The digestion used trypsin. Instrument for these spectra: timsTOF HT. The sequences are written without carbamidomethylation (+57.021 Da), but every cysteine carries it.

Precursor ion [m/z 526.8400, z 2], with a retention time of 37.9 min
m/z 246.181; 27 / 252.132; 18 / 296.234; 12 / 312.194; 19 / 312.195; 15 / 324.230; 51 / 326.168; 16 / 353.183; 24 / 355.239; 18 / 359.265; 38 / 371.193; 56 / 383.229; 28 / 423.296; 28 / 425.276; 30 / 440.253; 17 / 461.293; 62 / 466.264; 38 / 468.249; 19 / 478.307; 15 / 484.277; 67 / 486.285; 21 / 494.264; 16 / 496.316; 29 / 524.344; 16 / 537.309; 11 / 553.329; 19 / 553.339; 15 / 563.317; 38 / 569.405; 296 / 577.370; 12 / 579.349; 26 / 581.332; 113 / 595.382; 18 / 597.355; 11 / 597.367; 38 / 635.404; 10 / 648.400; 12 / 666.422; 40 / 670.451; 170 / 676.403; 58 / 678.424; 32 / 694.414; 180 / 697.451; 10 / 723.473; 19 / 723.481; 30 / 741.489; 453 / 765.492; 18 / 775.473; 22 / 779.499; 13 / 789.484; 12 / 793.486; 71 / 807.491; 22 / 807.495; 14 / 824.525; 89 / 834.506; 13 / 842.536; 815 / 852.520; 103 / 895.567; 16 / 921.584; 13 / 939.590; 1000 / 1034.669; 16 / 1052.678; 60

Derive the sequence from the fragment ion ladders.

The precursor ion (m/z 526.8400, charge 2+) has a neutral mass of 1051.665 Da.

Here is the y series, read from the C-terminus and starting from water plus a proton (19.018):
y2 246.181: +227.163 = possibly K + V
y3 359.265: +113.084 = L/I
y5 569.405: +210.140 = possibly L/I + P
y6 670.451: +101.046 = T
y7 741.489: +71.038 = A
y8 842.536: +101.047 = T
y9 939.590: +97.054 = P
Remaining mass between the last y ion and MH+: 113.08 = L/I

b ladder, read from the N-terminal end, beginning with a proton (1.007):
b 312.194: +311.187 = unidentified residues
b 383.229: +71.035 = A
b 484.277: +101.048 = T
b 581.332: +97.055 = P
b 694.414: +113.082 = L/I
b 807.495: +113.081 = L/I
Spacing between the final b ion and MH+ minus water: 227.17 = possibly K + V

Combined: LPTATPLL[gap 227.163]. These steps give only the mass of each gap. Any L could be I.

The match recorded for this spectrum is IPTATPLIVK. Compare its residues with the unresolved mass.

VK weighs 227.163, for the gap of 227.163.
Whole peptide: calculated 1051.664 Da, measured 1051.665.

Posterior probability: 99%
Labelled peaks:
ion	m/z
y2 +VK	246.181
y3 +I	359.265
y5 +PL	569.405
y6 +T	670.451
y7 +A	741.489
y8 +T	842.536
y9 +P	939.590
b3 +IPT	312.194
b4 +A	383.229
b5 +T	484.277
b6 +P	581.332
b7 +L	694.414
b8 +I	807.495
y7-H2O	723.473
y8-H2O	824.525
y9-H2O	921.584
y9-H2O++	461.293
b5-H2O	466.264
b6-H2O	563.317
b7-H2O	676.403
b8-H2O	789.484
a6	553.339
a7	666.422
a8	779.499
parent	1052.678
int PLI	324.230
int PTAT	371.193
int PLIV	423.296
int TPLI	425.276
int PTATP	468.249